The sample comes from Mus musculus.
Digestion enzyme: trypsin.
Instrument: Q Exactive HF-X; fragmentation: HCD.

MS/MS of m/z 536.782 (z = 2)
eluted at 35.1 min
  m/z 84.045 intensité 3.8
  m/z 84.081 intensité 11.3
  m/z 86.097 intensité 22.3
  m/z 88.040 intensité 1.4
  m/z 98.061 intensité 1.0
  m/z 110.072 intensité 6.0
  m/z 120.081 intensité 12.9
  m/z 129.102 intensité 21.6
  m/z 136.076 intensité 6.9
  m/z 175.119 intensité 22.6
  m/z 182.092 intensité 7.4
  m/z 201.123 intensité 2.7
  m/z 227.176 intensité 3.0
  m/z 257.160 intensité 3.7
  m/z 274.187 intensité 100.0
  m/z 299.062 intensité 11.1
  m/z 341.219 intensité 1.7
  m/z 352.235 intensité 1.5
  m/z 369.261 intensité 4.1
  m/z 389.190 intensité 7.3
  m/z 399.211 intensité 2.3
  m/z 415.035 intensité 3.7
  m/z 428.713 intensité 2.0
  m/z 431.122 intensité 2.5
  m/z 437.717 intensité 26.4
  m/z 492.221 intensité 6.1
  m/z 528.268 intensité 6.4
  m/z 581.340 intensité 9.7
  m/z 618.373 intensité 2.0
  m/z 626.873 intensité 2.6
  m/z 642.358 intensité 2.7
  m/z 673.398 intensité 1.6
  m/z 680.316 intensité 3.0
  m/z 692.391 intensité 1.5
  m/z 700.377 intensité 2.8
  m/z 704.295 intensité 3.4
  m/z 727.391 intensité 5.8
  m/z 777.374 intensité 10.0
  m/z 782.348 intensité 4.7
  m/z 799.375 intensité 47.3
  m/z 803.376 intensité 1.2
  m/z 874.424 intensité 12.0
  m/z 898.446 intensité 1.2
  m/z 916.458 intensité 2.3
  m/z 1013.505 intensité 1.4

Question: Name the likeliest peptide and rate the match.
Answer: RLVPDCDVR
Estimated probability: 99%

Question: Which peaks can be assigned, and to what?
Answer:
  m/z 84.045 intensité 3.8 [?]
  m/z 84.081 intensité 11.3 [?]
  m/z 86.097 intensité 22.3 [imm. L/I]
  m/z 88.040 intensité 1.4 [imm. D]
  m/z 98.061 intensité 1.0 [?]
  m/z 110.072 intensité 6.0 [?]
  m/z 120.081 intensité 12.9 [?]
  m/z 129.102 intensité 21.6 [?]
  m/z 136.076 intensité 6.9 [?]
  m/z 175.119 intensité 22.6 [y1]
  m/z 182.092 intensité 7.4 [?]
  m/z 201.123 intensité 2.7 [?]
  m/z 227.176 intensité 3.0 [?]
  m/z 257.160 intensité 3.7 [y2-NH3]
  m/z 274.187 intensité 100.0 [y2]
  m/z 299.062 intensité 11.1 [?]
  m/z 341.219 intensité 1.7 [?]
  m/z 352.235 intensité 1.5 [b3-NH3]
  m/z 369.261 intensité 4.1 [b3]
  m/z 389.190 intensité 7.3 [?]
  m/z 399.211 intensité 2.3 [?]
  m/z 415.035 intensité 3.7 [?]
  m/z 428.713 intensité 2.0 [?]
  m/z 431.122 intensité 2.5 [internal-PDCD]
  m/z 437.717 intensité 26.4 [?]
  m/z 492.221 intensité 6.1 [y4]
  m/z 528.268 intensité 6.4 [prec-NH3 2+]
  m/z 581.340 intensité 9.7 [b5]
  m/z 618.373 intensité 2.0 [?]
  m/z 626.873 intensité 2.6 [?]
  m/z 642.358 intensité 2.7 [?]
  m/z 673.398 intensité 1.6 [?]
  m/z 680.316 intensité 3.0 [?]
  m/z 692.391 intensité 1.5 [?]
  m/z 700.377 intensité 2.8 [?]
  m/z 704.295 intensité 3.4 [?]
  m/z 727.391 intensité 5.8 [?]
  m/z 777.374 intensité 10.0 [?]
  m/z 782.348 intensité 4.7 [b7-NH3]
  m/z 799.375 intensité 47.3 [b7]
  m/z 803.376 intensité 1.2 [y7]
  m/z 874.424 intensité 12.0 [?]
  m/z 898.446 intensité 1.2 [b8]
  m/z 916.458 intensité 2.3 [y8]
  m/z 1013.505 intensité 1.4 [?]

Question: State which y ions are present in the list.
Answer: y1, y2, y4, y7 and y8.